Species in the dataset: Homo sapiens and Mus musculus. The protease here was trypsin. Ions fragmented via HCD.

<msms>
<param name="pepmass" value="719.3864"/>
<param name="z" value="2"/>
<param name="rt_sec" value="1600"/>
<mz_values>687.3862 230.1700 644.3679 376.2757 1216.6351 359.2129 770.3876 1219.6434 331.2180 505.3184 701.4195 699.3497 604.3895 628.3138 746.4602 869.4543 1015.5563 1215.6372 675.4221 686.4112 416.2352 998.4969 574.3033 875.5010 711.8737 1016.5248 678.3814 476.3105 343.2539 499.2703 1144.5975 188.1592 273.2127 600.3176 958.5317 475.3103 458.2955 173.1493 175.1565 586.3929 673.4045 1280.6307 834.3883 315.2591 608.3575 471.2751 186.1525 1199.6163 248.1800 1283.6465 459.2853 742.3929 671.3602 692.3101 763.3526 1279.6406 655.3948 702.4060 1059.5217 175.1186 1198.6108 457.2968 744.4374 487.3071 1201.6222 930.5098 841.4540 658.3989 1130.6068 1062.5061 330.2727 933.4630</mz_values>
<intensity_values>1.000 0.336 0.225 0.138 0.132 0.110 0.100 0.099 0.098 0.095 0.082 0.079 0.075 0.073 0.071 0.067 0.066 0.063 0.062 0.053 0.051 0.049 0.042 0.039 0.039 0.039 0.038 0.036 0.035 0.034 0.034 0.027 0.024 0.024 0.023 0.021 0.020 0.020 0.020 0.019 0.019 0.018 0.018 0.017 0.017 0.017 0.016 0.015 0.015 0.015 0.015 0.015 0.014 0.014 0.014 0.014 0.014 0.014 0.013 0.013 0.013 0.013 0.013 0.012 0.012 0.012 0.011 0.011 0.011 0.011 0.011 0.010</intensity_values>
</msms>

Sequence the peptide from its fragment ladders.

The precursor is at m/z 719.3864, its charge is 2+, and its neutral mass is 1436.758 Da.

y ladder, read from the C-terminal end, beginning with water plus a proton (19.018):
y1 376.2757: +357.2579 = K(+229.16)
y2 505.3184: +129.0427 = E
y3 604.3895: +99.0711 = V
y4 675.4221: +71.0326 = A
y5 746.4602: +71.0381 = A
y6 875.5010: +129.0408 = E
From: last y ion; to: whole peptide (MH+); difference: 562.26 = possibly M(+15.99) + W, after taking off the terminal +229.16

b series, N-terminal end first, starting from the mass of a proton (1.007):
b1 359.2129: +358.2056 = E with the terminal +229.16
b2 416.2352: +57.0223 = G
b4 692.3101: +276.0749 = possibly E + M(+15.99)
b5 763.3526: +71.0425 = A
b6 834.3883: +71.0357 = A
b7 933.4630: +99.0747 = V
b8 1062.5061: +129.0431 = E
From the last b ion up to MH+ less water: 357.25 = K(+229.16)

Between the cleavages of b 416.2352 and y 875.5010, by the precursor mass: 147.04 = M(+15.99)

Matched to [TMT6plex]-EGM[Oxidation]EAAVEK[TMT6plex], 1436.759 Da calc.

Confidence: 99%
Fragment ions: {"230.1700": "intact tag", "331.2180": "a1", "359.2129": "b1", "376.2757": "y1", "416.2352": "b2", "487.3071": "y2-H2O", "499.2703": "b3-CH4SO", "505.3184": "y2", "604.3895": "y3", "628.3138": "b4-CH4SO", "658.3989": "y4-NH3", "675.4221": "y4", "687.3862": "prec-CH4SO++", "692.3101": "b4", "699.3497": "b5-CH4SO", "746.4602": "y5", "763.3526": "b5", "770.3876": "b6-CH4SO", "834.3883": "b6", "869.4543": "b7-CH4SO", "875.5010": "y6", "933.4630": "b7", "998.4969": "b8-CH4SO", "1015.5563": "y8-CH4SO", "1062.5061": "b8"}